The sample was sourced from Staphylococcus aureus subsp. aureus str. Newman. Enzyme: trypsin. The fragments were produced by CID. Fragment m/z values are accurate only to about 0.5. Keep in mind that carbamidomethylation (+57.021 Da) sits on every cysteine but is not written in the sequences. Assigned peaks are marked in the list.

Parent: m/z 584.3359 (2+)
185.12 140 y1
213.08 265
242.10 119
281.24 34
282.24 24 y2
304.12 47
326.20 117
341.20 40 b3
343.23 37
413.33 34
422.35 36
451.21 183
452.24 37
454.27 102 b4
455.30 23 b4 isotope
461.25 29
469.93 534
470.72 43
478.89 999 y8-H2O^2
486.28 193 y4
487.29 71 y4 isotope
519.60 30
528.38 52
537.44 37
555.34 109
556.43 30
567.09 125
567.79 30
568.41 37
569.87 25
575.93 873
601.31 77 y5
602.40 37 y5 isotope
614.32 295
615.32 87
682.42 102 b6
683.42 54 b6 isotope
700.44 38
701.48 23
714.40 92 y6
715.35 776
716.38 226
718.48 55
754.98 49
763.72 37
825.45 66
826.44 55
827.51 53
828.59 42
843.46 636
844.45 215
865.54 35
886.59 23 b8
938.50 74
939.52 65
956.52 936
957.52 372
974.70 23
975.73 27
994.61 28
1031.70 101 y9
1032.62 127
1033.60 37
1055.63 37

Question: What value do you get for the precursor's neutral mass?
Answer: 1166.657 Da, obtained as 2 × (m/z − 1.00728).

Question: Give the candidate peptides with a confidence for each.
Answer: K[+8.0142]GFLLDGFPR[+10.0083] [confident, 99%]

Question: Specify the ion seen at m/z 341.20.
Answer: m/z 341.20, ion b3, the first 3 residues (KGF), charge 1+.